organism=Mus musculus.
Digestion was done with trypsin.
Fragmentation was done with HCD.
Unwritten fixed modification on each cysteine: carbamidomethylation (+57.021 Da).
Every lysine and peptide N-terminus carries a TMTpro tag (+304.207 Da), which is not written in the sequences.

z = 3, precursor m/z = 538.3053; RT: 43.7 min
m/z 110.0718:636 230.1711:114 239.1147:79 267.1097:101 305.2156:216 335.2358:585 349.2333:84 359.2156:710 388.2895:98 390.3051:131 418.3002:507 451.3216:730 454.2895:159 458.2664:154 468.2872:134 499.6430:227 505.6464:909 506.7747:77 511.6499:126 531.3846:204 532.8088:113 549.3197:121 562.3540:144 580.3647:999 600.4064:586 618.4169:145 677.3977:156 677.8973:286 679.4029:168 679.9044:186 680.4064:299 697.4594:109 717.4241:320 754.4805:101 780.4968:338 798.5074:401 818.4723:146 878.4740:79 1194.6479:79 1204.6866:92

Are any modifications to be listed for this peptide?
Yes, report phosphorylation on S3.

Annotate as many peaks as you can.
580.36: y2
505.65: p-H3PO4 3+
451.32: y1
359.22: y3 2+
110.07: Imm-H
600.41: b3-H3PO4
418.30: b1
798.51: b5-H3PO4
717.42: y3
305.22: tag ion
531.38: b2
458.27: y5 2+
818.47: y4
562.35: y2-H2O
468.29: b6-H3PO4 2+
390.31: a1
549.32: y7-H3PO4 2+
532.81: b7-H3PO4 2+
697.46: b4-H3PO4
267.11: int HE
878.47: b5-H2O
239.11: int TH

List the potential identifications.
LLS[Phospho]PTHEK
ID confidence: 0.99

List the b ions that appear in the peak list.
b1 and b2.

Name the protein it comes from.
Ubiquitin carboxyl-terminal hydrolase 10 (Usp10, P52479), residues 539 to 546.